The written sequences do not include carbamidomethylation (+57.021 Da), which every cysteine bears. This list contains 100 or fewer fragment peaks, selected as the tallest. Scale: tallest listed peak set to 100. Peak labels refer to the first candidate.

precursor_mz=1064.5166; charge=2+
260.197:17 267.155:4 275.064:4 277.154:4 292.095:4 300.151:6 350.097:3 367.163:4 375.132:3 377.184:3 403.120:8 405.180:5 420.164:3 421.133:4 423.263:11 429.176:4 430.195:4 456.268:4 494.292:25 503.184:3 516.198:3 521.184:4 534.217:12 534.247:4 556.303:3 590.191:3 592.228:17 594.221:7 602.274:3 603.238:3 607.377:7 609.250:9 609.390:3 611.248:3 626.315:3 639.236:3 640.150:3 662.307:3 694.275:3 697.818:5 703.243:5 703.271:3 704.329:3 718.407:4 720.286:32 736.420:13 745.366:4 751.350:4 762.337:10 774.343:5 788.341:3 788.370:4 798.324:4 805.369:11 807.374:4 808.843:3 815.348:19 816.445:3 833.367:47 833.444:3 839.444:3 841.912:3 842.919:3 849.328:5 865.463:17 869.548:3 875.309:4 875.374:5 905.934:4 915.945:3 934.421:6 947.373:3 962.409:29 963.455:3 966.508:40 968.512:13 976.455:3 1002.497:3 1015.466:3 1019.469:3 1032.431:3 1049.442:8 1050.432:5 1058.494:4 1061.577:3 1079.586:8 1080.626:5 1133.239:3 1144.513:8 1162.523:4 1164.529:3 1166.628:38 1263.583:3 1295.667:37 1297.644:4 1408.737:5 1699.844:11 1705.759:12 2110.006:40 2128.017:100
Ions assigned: [(2128.02, "parent"), (833.37, "b7"), (966.51, "y8"), (1166.63, "y10"), (1295.67, "y11"), (720.29, "b6"), (962.41, "b8"), (494.29, "y4"), (815.35, "b7-H2O"), (865.46, "y7"), (592.23, "b5"), (260.20, "y2"), (736.42, "y6"), (1705.76, "b15"), (805.37, "a7"), (423.26, "y3"), (1079.59, "y9"), (1144.51, "b10-H2O"), (1049.44, "b9"), (607.38, "y5"), (1408.74, "y12"), (1162.52, "b10"), (277.15, "internal YL"), (718.41, "y6-H2O"), (1061.58, "y9-H2O"), (1263.58, "b11"), (1032.43, "b9-NH3")]
Sequence: SDLEM[Oxidation]QIESLTEELAYLK
Posterior probability: 99%
Calculated monoisotopic mass: 2127.0293 Da
Precursor mass error: -5.0 ppm
Matched intensity: 61%
Bond coverage: 12 of 17
Source protein: Keratin 24 (KRT24, F1MFW9)
Species: Bos taurus
Neutral mass: 2127.019 Da
Stretches of unproven order: S1-M5, L17-K18

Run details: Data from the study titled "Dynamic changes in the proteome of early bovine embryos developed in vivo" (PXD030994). Sample species: Bos taurus. The peptides come from proteins digested with trypsin. Instrument for these spectra: timsTOF Pro.